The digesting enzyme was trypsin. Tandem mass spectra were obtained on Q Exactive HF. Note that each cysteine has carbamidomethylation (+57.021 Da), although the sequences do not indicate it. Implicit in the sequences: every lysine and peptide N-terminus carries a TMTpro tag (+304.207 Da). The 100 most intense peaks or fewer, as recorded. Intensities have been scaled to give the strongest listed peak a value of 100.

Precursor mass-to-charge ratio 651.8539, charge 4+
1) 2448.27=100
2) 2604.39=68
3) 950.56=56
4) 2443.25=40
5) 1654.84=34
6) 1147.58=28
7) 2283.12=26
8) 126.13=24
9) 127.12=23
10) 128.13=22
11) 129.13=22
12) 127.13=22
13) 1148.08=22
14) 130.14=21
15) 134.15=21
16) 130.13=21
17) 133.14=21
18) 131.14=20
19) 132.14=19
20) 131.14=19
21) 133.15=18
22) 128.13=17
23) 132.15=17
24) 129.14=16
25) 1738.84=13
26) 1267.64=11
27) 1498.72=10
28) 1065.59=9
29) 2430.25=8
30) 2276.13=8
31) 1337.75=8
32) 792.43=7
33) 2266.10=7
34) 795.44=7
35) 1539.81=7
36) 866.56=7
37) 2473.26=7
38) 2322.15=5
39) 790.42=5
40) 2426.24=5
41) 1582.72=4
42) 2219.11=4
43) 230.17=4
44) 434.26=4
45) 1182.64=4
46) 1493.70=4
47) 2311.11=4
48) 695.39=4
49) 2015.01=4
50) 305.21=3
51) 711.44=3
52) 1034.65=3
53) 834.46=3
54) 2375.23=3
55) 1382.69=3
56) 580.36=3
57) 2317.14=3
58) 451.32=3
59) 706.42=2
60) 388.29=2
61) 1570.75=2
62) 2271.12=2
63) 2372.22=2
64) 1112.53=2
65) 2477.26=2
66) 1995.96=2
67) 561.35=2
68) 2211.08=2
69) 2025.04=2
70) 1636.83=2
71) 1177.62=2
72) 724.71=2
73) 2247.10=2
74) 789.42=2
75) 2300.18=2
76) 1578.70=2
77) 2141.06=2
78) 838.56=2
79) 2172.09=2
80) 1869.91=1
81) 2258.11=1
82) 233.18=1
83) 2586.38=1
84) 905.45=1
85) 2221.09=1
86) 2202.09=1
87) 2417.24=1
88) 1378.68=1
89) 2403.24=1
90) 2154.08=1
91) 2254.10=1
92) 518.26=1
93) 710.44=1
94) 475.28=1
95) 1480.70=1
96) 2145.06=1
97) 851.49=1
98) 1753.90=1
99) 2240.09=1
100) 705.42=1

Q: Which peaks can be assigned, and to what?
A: p+ at 2604.39; y(5)+ at 950.56; b(10)+ at 1654.84; tag reporter at 126.13; tag reporter at 127.12; tag reporter at 128.13; tag reporter at 129.13; tag reporter at 127.13; tag reporter at 130.14; tag reporter at 134.15; tag reporter at 130.13; tag reporter at 133.14; tag reporter at 131.14; tag reporter at 132.14; tag reporter at 131.14; tag reporter at 133.15; tag reporter at 128.13; tag reporter at 132.15; tag reporter at 129.14; y(13)+ at 1738.84; y(8)+ at 1267.64; y(6)+ at 1065.59; b(7)+ at 1337.75; b(9)+ at 1539.81; b(2)+ at 866.56; b(1)+ at 434.26; y(3)+ at 695.39; whole tag at 305.21; b(4)+ at 1034.65; y(4)-NH3+ at 834.46; y(2)+ at 580.36; y(1)+ at 451.32; y(11)+ at 1570.75; b(5)++ at 561.35; b(13)+ at 2025.04; b(10)-H2O+ at 1636.83; a(2)+ at 838.56; b(14)+ at 2154.08; y(4)+ at 851.49; b(11)+ at 1753.90

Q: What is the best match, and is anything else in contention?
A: EKPASTDSDDVRDEK
Certainty: 99%

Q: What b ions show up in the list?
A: b1, b2, b4, b5, b7, b9, b10, b11, b13 and b14.